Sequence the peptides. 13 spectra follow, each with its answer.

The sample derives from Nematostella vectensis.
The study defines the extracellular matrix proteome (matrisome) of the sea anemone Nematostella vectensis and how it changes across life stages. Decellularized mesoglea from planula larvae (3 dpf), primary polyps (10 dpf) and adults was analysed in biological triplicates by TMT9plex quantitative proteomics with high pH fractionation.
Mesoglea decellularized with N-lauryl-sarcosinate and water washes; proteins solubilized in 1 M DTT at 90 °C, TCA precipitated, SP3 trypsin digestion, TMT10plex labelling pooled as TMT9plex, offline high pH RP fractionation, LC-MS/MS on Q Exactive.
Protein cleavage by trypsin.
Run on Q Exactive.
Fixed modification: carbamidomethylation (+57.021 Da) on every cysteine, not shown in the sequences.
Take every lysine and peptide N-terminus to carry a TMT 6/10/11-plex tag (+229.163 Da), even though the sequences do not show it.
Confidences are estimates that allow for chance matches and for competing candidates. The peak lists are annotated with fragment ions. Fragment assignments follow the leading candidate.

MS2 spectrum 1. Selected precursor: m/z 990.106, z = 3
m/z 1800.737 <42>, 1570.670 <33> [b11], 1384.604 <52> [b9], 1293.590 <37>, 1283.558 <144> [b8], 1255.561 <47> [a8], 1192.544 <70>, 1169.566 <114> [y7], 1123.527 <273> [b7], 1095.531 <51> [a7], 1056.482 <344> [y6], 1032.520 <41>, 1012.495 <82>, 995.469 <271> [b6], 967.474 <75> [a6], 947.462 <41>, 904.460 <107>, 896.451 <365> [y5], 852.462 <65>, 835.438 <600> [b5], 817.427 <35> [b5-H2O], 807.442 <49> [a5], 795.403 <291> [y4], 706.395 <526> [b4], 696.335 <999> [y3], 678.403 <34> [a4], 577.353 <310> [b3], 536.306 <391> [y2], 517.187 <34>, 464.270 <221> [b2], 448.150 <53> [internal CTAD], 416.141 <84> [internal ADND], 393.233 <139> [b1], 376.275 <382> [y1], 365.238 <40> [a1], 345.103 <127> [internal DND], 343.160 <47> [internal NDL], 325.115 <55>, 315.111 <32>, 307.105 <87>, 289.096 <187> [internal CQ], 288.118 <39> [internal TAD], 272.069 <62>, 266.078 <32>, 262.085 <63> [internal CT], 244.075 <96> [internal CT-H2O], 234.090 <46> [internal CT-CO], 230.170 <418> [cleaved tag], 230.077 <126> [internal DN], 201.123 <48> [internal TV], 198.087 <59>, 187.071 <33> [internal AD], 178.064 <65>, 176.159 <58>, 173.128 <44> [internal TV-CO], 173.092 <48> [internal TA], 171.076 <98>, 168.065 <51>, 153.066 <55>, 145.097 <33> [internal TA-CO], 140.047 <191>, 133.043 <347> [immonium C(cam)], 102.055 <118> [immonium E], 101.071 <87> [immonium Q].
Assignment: YALEECQCTADNDLCTVCCK 99%
Matched intensity: 85%
Protein: ADAM10 endopeptidase (NEMVEDRAFT_v1g175837, A7SZR7)
Order not shown by the fragments: A10-D11, N12-D13

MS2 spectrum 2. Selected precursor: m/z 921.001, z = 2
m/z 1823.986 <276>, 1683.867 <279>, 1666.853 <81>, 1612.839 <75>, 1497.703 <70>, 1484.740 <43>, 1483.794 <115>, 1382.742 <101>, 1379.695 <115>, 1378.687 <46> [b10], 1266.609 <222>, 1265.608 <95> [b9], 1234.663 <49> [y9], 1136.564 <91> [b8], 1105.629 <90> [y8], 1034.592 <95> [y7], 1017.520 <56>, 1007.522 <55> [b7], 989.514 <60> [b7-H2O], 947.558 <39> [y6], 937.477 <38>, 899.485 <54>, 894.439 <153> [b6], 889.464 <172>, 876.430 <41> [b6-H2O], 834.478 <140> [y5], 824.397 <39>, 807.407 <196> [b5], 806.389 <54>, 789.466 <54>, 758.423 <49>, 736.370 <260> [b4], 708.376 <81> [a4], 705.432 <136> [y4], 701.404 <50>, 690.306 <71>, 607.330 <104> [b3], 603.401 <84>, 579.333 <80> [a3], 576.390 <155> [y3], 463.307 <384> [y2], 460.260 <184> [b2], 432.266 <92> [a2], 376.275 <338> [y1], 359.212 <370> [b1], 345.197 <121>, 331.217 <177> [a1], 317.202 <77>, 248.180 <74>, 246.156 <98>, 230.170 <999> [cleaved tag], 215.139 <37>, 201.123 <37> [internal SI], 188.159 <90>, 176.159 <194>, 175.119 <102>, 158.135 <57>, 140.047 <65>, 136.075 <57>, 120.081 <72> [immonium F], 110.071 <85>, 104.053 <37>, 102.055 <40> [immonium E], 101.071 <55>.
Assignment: ETFEASIEEISK 99%
Matched intensity: 59%
Protein: Stereocilin LRR domain-containing protein (NEMVEDRAFT_v1g200209, A7RPL8)
Order not shown by the fragments: none

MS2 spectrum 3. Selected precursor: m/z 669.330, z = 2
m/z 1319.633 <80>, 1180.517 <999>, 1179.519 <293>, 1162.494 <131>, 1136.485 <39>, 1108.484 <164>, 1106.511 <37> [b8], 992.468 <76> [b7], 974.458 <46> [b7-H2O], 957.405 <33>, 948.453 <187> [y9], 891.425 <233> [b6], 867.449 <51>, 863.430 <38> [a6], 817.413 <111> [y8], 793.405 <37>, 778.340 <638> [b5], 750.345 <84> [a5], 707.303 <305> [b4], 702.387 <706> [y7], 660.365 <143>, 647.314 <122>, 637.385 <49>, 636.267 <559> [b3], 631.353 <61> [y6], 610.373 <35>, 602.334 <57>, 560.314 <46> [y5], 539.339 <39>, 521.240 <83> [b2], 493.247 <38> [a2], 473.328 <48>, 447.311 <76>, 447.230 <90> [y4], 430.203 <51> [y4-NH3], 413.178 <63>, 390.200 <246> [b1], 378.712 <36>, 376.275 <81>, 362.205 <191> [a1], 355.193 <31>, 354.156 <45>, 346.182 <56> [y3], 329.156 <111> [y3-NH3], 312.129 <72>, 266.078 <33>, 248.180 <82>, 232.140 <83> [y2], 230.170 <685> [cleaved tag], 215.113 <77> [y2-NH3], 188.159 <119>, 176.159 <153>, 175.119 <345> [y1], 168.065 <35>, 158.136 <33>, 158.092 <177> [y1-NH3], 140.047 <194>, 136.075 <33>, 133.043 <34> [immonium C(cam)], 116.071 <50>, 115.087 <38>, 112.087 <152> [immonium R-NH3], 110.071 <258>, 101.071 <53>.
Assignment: CMDAAITNGR 99%
Matched intensity: 59%
Protein: VWFA domain-containing protein (NEMVEDRAFT_v1g242423, A7S2L7)
Order not shown by the fragments: none

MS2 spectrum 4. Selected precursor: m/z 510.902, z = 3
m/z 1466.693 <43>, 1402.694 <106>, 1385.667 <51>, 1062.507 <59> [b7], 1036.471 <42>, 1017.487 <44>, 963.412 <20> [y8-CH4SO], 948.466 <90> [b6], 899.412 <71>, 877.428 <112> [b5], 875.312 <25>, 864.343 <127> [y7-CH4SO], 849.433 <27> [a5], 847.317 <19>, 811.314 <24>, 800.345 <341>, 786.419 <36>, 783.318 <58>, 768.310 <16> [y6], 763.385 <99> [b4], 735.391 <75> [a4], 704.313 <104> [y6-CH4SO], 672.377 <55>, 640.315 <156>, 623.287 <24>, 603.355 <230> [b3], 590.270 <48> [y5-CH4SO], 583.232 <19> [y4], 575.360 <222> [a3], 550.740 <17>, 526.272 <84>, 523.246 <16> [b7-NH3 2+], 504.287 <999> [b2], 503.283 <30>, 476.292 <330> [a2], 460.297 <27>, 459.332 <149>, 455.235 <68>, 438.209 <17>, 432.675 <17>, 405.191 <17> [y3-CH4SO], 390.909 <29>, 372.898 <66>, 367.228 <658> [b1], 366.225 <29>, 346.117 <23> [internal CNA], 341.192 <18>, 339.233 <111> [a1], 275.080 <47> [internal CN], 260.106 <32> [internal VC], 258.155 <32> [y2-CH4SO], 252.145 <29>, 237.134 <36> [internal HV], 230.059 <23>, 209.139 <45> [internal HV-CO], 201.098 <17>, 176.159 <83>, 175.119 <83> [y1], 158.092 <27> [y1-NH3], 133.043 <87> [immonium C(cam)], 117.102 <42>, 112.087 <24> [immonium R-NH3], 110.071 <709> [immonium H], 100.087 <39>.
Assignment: HHVCNANM[Oxidation]M[Oxidation]R 99%
Matched intensity: 71%
Protein: deoxyhypusine synthase (NEMVEDRAFT_v1g172583, A7SNR4)
Order not shown by the fragments: none

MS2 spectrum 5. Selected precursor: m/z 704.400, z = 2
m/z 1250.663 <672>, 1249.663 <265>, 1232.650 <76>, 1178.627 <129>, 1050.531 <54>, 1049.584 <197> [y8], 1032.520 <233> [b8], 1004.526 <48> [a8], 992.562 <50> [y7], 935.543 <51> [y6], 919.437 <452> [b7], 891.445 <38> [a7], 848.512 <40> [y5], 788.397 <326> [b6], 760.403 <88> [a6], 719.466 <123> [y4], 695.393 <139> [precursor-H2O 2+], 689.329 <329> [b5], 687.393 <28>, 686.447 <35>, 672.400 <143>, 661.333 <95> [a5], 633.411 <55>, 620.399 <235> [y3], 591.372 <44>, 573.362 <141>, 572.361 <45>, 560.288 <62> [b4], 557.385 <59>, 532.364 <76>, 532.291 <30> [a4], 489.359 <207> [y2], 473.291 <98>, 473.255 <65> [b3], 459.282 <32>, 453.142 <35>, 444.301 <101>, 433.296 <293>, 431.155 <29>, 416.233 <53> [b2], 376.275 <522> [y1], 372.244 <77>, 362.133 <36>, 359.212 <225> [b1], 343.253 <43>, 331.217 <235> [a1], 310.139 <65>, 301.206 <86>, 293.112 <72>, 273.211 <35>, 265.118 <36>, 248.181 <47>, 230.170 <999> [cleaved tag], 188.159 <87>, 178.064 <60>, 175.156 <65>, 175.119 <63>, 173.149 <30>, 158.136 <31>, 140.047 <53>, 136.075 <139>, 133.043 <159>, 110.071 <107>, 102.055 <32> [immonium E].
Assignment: EGGSEVMIK 99%
Matched intensity: 57%
Protein: Ig-like domain-containing protein (NEMVEDRAFT_v1g248822, A7T8D1)
Order not shown by the fragments: none

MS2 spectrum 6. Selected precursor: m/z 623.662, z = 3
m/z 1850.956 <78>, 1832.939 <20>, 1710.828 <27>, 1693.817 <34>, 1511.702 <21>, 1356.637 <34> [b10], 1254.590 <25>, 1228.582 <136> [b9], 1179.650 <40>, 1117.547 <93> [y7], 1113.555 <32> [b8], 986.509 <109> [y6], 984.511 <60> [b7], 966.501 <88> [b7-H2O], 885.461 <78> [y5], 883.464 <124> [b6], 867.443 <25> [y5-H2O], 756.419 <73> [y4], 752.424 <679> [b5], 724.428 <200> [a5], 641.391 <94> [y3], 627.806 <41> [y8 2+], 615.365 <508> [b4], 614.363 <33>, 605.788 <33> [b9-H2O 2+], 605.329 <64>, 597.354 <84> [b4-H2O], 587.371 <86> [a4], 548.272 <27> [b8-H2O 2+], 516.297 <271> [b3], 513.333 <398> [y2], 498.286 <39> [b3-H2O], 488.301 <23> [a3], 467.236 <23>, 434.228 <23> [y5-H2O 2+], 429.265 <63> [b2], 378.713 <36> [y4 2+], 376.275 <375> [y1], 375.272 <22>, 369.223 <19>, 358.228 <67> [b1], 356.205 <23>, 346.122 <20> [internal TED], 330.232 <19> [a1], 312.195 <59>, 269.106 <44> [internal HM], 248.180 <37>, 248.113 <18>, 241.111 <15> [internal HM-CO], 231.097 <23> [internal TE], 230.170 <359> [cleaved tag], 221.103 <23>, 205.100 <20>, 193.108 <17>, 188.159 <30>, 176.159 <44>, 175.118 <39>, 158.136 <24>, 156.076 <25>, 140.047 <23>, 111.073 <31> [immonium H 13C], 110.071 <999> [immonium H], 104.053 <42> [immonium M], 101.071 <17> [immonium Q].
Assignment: QASVHMTEDQHK 99%
Matched intensity: 87%
Protein: Coronin (NEMVEDRAFT_v1g157985, A7RFP3)
Order not shown by the fragments: none

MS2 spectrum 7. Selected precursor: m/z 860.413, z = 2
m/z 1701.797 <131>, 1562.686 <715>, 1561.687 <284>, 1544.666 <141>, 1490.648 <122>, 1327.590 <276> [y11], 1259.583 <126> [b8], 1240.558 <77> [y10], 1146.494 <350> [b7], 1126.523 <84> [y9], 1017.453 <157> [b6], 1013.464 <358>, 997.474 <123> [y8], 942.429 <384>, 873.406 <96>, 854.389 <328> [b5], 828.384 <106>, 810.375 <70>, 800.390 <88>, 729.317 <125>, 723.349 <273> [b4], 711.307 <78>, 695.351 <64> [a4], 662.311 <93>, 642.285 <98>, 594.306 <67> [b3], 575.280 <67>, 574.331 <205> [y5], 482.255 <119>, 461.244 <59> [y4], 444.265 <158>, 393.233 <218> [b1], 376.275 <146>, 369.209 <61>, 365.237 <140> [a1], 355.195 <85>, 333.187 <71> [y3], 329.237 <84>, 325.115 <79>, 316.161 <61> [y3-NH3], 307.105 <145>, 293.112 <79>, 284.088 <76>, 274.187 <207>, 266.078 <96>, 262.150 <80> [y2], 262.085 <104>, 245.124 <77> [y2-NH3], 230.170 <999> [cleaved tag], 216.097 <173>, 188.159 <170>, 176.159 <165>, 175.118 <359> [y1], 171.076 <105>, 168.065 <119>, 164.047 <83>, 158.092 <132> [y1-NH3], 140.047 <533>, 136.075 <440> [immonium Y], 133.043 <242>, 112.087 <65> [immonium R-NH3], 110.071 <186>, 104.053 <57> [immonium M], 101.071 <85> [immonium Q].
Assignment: YSNEMYELQASR 99%
Matched intensity: 45%
Protein: Host cell factor Kelch-repeats domain-containing protein (NEMVEDRAFT_v1g79914, A7RFT3)
Order not shown by the fragments: none

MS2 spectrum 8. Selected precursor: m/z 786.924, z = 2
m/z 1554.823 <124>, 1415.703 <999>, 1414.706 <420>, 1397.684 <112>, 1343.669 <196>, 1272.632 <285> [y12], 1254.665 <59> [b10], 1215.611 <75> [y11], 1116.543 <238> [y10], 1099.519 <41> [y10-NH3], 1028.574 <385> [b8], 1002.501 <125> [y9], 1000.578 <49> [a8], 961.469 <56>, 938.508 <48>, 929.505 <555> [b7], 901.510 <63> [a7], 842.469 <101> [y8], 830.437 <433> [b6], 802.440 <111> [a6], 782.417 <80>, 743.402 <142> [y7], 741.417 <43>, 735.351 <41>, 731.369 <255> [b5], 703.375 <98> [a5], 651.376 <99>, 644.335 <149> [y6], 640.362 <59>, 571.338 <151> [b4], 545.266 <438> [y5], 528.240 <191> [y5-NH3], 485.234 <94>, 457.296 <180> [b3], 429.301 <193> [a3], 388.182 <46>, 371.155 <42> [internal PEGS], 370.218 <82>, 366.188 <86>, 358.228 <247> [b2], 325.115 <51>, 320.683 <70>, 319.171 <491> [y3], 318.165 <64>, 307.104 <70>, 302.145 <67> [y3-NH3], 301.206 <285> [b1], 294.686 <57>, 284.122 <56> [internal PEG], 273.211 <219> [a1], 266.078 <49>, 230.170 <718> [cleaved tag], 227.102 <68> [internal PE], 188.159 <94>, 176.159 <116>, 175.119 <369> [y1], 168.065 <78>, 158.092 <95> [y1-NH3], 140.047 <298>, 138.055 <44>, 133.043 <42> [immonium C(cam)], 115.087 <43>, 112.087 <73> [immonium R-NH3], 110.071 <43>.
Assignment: AGVNCVVVPEGSR 99%
Matched intensity: 66%
Protein: endopeptidase La (NEMVEDRAFT_v1g136650, A7SXE9)
Order not shown by the fragments: P9-E10, G11-S12

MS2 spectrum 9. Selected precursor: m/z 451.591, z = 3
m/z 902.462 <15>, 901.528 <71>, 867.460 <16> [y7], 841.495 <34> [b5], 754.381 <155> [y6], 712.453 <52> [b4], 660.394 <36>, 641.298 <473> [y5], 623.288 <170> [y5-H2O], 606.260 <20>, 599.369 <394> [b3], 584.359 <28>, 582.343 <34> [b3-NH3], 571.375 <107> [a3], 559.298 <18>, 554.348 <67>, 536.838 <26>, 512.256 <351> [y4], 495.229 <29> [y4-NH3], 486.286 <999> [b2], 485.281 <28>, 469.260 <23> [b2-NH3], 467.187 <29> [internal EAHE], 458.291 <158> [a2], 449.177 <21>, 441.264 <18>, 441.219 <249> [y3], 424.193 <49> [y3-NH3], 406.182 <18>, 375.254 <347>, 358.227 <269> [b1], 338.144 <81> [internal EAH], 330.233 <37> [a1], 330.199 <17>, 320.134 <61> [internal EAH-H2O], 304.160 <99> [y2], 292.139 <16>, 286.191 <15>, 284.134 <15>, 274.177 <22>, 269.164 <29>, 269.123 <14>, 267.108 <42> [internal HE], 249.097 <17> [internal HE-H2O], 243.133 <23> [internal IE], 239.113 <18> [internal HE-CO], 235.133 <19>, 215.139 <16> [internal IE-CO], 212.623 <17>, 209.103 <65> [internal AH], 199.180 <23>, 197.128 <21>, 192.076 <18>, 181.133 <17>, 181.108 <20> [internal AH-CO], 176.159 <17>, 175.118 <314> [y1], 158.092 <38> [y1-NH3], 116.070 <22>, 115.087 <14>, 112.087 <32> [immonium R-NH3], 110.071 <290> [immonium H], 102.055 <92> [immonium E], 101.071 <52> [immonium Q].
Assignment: QQLIEAHER 90%
Matched intensity: 83%
Protein: VPS37 C-terminal domain-containing protein (NEMVEDRAFT_v1g233669, A7SWG3)
Order not shown by the fragments: none

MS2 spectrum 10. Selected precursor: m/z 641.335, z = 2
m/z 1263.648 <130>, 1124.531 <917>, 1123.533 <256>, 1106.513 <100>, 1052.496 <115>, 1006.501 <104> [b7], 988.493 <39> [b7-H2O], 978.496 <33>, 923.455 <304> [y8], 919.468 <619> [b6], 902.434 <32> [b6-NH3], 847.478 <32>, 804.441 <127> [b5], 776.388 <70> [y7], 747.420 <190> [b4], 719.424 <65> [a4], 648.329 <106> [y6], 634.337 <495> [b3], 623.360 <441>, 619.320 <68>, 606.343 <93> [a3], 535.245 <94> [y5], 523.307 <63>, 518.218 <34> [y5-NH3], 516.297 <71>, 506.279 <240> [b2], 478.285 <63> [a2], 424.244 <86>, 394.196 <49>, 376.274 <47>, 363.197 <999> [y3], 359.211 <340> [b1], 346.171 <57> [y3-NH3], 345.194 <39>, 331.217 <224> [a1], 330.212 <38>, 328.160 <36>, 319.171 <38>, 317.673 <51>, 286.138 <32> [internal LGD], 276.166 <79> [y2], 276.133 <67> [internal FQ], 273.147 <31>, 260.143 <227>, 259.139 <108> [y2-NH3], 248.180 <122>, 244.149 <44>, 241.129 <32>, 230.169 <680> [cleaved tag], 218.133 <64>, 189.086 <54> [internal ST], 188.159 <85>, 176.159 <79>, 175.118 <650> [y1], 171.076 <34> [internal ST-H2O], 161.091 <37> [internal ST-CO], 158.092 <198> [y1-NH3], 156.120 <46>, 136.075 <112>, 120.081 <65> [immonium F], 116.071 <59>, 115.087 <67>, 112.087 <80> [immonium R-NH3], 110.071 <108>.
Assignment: EFQLGDSTR 99%
Matched intensity: 63%
Protein: Uncharacterized protein (NEMVEDRAFT_v1g234118, A7RKI8)
Order not shown by the fragments: none

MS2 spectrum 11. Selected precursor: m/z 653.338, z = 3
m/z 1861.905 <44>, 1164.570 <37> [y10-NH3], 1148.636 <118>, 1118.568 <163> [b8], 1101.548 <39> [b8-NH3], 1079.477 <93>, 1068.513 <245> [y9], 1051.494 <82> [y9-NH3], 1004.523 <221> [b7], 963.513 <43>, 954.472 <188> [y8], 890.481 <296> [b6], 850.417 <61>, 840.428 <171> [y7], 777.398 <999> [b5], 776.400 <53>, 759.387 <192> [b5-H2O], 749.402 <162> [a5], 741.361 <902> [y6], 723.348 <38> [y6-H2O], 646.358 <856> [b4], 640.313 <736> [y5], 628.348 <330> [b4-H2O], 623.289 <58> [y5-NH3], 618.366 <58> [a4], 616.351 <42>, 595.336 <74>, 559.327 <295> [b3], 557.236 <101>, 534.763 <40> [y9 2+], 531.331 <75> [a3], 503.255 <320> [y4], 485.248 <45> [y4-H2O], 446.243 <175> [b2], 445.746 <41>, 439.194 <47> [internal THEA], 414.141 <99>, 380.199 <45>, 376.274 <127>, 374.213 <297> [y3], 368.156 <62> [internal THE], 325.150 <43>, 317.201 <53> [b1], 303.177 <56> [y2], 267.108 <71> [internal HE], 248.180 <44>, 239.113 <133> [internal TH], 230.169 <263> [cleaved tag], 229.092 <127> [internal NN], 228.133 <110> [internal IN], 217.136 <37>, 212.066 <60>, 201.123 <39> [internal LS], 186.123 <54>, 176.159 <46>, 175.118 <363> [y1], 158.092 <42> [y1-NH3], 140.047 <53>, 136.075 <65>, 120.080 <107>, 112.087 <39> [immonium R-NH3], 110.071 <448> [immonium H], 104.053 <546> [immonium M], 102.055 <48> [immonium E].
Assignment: SELSMINNVTHEAQR 99%
Matched intensity: 87%
Protein: Dynein regulatory complex protein 10 (NEMVEDRAFT_v1g81530, A7RGV7)
Order not shown by the fragments: none

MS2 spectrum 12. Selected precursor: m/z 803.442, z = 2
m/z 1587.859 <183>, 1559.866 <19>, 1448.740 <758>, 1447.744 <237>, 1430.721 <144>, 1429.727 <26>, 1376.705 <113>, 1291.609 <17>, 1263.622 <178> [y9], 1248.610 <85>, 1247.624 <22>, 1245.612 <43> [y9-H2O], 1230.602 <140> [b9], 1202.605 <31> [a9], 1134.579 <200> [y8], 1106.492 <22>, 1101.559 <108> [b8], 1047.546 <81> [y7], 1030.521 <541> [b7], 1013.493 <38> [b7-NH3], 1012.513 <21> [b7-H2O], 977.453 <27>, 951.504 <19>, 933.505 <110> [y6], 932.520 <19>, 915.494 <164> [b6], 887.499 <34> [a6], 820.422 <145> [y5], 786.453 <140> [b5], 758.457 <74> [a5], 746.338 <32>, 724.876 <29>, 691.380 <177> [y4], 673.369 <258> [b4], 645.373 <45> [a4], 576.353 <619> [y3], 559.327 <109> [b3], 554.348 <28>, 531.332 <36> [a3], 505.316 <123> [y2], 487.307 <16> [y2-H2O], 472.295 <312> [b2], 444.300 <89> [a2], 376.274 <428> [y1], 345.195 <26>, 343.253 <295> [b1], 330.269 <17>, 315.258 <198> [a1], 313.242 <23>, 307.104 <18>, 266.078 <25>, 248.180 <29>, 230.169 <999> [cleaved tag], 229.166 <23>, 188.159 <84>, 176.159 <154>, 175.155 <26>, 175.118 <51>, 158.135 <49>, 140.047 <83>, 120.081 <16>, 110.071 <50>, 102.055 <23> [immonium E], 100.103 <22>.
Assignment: LESNLEDAEK 99%
Matched intensity: 70%
Protein: Uncharacterized protein (NEMVEDRAFT_v1g242477, A7S2Y5)
Order not shown by the fragments: none

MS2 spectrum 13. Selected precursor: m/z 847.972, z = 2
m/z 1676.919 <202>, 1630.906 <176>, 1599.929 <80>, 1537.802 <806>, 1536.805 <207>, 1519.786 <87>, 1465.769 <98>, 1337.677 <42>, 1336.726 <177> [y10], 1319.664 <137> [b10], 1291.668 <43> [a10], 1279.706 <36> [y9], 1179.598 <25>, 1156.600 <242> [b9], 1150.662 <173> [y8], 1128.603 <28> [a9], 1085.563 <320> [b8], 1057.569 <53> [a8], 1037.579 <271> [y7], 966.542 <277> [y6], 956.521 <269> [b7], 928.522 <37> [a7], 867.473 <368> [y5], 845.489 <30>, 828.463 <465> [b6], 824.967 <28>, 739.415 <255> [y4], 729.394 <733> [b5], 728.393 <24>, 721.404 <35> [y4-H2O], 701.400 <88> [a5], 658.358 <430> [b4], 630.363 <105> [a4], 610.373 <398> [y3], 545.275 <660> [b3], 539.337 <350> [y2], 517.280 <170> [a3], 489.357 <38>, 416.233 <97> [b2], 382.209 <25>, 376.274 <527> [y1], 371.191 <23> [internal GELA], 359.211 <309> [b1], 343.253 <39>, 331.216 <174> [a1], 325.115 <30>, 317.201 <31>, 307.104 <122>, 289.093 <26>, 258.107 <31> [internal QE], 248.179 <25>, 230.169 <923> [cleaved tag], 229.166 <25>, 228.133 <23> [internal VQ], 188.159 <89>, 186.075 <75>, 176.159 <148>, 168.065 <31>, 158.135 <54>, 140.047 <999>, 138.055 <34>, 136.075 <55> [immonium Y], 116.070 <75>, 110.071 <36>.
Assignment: EGELAVQEAYK 99%
Matched intensity: 69%
Protein: Succinate-semialdehyde dehydrogenase (NEMVEDRAFT_v1g162370, A7RT61)
Order not shown by the fragments: none